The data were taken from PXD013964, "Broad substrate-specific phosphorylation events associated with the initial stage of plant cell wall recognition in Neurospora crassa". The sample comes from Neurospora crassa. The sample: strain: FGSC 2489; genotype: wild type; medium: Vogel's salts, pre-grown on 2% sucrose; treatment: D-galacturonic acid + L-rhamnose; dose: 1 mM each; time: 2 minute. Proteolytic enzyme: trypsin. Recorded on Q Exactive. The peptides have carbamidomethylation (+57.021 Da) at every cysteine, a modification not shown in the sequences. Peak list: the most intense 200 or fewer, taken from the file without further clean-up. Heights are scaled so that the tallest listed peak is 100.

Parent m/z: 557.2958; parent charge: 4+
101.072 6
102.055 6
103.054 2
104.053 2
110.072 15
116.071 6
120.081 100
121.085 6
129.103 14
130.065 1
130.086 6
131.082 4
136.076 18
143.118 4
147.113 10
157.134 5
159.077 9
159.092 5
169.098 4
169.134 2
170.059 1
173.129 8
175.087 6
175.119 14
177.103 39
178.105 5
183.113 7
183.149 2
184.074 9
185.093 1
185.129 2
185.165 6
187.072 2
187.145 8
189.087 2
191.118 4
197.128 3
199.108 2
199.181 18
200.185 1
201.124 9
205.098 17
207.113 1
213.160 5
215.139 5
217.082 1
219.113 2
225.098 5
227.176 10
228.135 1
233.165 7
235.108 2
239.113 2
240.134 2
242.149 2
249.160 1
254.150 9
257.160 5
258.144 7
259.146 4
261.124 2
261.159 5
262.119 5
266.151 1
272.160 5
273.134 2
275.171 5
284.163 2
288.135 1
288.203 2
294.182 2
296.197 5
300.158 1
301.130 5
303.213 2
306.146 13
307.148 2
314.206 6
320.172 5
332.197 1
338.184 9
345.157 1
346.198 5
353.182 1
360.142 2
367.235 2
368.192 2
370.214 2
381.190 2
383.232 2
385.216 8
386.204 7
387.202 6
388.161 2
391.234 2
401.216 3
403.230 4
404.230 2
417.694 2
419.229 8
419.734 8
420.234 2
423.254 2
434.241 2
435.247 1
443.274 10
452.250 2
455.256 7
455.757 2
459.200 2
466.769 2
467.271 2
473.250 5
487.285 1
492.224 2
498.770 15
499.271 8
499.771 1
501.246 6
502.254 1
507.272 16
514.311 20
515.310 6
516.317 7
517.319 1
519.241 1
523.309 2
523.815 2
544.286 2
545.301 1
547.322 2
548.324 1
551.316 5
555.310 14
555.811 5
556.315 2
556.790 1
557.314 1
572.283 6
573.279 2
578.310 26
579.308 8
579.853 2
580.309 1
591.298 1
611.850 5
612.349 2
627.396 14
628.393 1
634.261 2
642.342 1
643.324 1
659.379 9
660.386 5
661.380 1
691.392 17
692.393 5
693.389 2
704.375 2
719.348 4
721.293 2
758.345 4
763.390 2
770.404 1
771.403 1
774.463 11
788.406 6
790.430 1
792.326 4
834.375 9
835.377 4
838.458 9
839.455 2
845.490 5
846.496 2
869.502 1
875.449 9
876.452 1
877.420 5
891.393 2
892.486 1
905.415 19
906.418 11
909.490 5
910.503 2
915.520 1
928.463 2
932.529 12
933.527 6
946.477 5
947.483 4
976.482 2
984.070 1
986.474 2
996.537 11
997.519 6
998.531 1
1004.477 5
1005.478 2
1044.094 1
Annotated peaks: 104.053 Imm-M, 110.072 Imm-H, 120.081 Imm-F, 121.085 Imm-F iso1, 131.082 int SA-28, 136.076 Imm-Y, 157.134 int LA-28, 159.077 int SA, 173.129 a2, 175.119 y1, 183.113 b2-18, 185.129 int LA, 185.165 int VL-28, 187.072 int DA, 191.118 int AF-28, 199.181 int LL-28, 200.185 int LL-28 iso1, 201.124 b2, 207.113 int YA-28, 213.160 int VL, 219.113 int AF, 225.098 int SH, 227.176 int LL, 233.165 int FL-28, 235.108 int YA, 242.149 int LAG, 254.150 int LSA-18, 261.159 int FL, 272.160 int LSA, 273.134 int HY-28, 288.135 int SAF-18, 296.197 int LLS-18, 301.130 int HY, 303.213 y2, 306.146 int SAF, 307.148 int SAF iso1, 314.206 int LLS, 320.172 b3-18, 332.197 int AFL, 338.184 b3, 346.198 y6^2, 388.161 int SHY, 417.694 b7^2, 419.229 int LSAF, 420.234 int LSAF iso1, 423.254 y8-64^2, 443.274 y4-64, 455.256 y8^2, 455.757 y8^2 iso1, 459.200 int SHYA, 466.769 y9-64^2, 467.271 y9-64^2 iso1, 473.250 a4, 498.770 y9^2, 499.271 y9^2 iso1, 499.771 y9^2 iso2, 501.246 b4, 502.254 b4 iso1, 507.272 y4, 514.311 y5-64, 515.310 y5-64 iso1, 523.309 y10-64^2, 523.815 y10-64^2 iso1, 544.286 a5, 555.310 y10^2, 555.811 y10^2 iso1, 556.315 y10^2 iso2, 572.283 b5, 578.310 y5, 579.308 y5 iso1, 579.853 y11-64^2, 580.309 y5 iso2, 611.850 y11^2, 612.349 y11^2 iso1, 627.396 y6-64, 661.380 y12^2, 691.392 y6, 692.393 y6 iso1, 719.348 b6, 774.463 y7-64, 834.375 b7, 835.377 b7 iso1, 838.458 y7, 839.455 y7 iso1, 877.420 a8, 892.486 y8-17, 905.415 b8, 906.418 b8 iso1, 909.490 y8, 932.529 y9-64, 933.527 y9-64 iso1, 986.474 b9-18, 996.537 y9, 1004.477 b9, 1005.478 b9 iso1
Match: LSHYAFDAVLLSAFLAGM[Oxidation]KR
Posterior probability: 0.99
Chemical formula: C103H160N26O27S
Calculated mass: 2225.1667 Da
Explained intensity: 64%
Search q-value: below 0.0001
Protein's organism: Neurospora crassa
Residues the ladder does not order: L1-S2, G17-M18